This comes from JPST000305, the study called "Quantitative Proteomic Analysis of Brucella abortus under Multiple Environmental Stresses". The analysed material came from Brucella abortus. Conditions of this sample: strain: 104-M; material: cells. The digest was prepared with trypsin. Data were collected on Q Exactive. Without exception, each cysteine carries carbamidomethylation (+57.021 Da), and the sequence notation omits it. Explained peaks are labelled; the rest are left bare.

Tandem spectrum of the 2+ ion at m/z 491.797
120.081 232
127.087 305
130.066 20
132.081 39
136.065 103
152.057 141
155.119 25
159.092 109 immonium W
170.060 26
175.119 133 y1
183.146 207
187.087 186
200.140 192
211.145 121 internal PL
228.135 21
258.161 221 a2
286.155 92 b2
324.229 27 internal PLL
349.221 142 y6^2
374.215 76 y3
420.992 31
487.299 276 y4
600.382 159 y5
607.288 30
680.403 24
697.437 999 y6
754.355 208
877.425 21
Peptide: VWPLLAQR - very high
Modifications: none | Explained intensity: 57% | Cleavages seen: 5 of 7 | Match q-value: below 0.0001 | Protein match: Alcohol dehydrogenase, zinc-containing (BruAb1_1723, Q57BE2) | Location: 291-298 | Protein's organism: Brucella abortus | Neutral mass: 981.579 Da | Stretches of unproven order: V1-W2, A6-Q7